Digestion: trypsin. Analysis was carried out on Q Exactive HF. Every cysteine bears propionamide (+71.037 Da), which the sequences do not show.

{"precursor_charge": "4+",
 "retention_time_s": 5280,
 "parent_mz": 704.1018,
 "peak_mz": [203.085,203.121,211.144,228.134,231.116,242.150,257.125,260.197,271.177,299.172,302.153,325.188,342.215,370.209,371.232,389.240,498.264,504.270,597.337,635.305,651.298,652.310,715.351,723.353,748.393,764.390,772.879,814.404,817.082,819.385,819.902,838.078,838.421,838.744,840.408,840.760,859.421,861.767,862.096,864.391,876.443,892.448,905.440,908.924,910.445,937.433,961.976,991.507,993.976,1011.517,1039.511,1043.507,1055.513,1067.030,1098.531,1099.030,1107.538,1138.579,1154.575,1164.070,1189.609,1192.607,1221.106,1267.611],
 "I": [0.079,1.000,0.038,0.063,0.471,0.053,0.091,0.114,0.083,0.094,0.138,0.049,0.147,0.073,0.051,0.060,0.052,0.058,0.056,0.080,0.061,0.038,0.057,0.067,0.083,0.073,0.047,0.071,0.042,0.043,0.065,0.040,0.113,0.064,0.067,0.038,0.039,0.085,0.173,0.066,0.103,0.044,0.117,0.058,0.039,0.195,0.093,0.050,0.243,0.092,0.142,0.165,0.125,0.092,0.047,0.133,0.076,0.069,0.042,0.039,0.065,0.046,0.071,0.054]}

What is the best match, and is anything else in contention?
* VMAAGGLQVLGHM(ox)HQEVYQIMDEIK [0.98]

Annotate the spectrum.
[(203.121, "a2"), (231.116, "b2"), (993.976, "y16++"), (937.433, "y15++"), (862.096, "y23+++ isotope"), (1043.507, "y17++"), (1039.511, "y8"), (302.153, "b3"), (1099.030, "y18-NH3++"), (905.440, "y24+++"), (260.197, "y2"), (876.443, "y7"), (299.172, "int. GLQ"), (961.976, "y16-CH4SO++"), (1011.517, "y17-CH4SO++"), (257.125, "int. AAGG"), (861.767, "y23+++"), (748.393, "y6"), (635.305, "y5"), (203.085, "int. MA"), (1107.538, "y18++"), (1221.106, "y21++"), (814.404, "y21+++"), (1138.579, "y9"), (228.134, "int. QV"), (389.240, "y3"), (504.270, "y4"), (908.924, "y14++"), (1267.611, "y10"), (242.150, "int. LQ"), (371.232, "y3-H2O"), (1098.531, "y18-H2O++"), (1192.607, "y20++"), (838.078, "y22+++"), (859.421, "y7-NH3"), (1164.070, "y19++")]

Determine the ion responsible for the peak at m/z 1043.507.
The peak at m/z 1043.507 is assigned to y17++, which represents the last 17 residues (VLGHMHQEVYQIMDEIK), charge 2+.

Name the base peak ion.
The signal at m/z 203.121 corresponds to a2, namely the first 2 residues (VM), charge 1+, minus CO.

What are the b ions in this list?
b2 and b3.